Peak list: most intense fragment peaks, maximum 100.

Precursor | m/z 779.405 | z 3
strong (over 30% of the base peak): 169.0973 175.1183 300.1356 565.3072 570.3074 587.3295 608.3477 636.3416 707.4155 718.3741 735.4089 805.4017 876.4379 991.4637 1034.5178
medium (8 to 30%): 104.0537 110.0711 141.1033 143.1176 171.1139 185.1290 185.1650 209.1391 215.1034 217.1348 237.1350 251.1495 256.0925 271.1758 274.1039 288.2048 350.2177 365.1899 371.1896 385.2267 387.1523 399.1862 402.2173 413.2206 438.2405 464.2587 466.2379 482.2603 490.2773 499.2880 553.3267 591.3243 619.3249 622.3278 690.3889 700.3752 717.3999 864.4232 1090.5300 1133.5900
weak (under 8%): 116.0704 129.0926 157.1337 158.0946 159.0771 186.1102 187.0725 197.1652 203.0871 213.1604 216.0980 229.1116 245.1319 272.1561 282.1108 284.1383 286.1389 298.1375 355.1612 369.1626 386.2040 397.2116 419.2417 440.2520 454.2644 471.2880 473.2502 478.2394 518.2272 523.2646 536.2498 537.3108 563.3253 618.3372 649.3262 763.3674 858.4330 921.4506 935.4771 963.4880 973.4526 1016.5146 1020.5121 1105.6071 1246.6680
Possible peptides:
* GITNLHVPSDVIVDASMPAMIR	confident, 99%
Modified residues: none
Formula: C101H170N28O31S2
Theoretical neutral mass: 2335.2028 Da
Intensity explained: 79%
Residues whose order the peaks leave open: G1-I2, P8-D10
Matched peaks:
mz,ion
175.12,y1+
288.20,y2+
419.24,y3+
490.28,y4+
587.33,y5+
718.37,y6+
805.40,y7+
876.44,y8+
991.46,y9+
1090.53,y10+
171.11,b2+
272.16,b3+
386.20,b4+
499.29,b5+
636.34,b6+
735.41,b7+
1034.52,b10+
1133.59,b11+
1246.67,b12+
158.09,y1-NH3+
271.18,y2-NH3+
402.22,y3-NH3+
473.25,y4-NH3+
570.31,y5-NH3+
858.43,y8-H2O+
973.45,y9-H2O+
482.26,b5-NH3+
618.34,b6-H2O+
619.32,b6-NH3+
717.40,b7-H2O+
1016.51,b10-H2O+
143.12,a2+
471.29,a5+
608.35,a6+
707.42,a7+
159.08,int AS
169.10,int PA
185.17,int VI-CO
209.14,int HV-CO
213.16,int VI
215.10,int DV
216.10,int TN
217.13,int MI-CO
237.14,int HV
245.13,int MI
251.15,int LH
256.09,int DAS-H2O
274.10,int DAS
286.14,int VDA
300.14,int MPA
350.22,int LHV
365.19,int NLH
399.19,int VPSD
413.22,int PAMI
464.26,int NLHV
466.24,int TNLH
104.05,immonium M
110.07,immonium H

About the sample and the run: The sample comes from Corynebacterium glutamicum ATCC 13032. The sample: strain: ATCC 13032; genotype: wild type; material: cells; medium: glucose minimal medium; time: late exponential phase; treatment: regular iron; dose: 36 µM iron. Enzymatic digestion was performed using trypsin. Tandem mass spectra were obtained on TripleTOF 6600.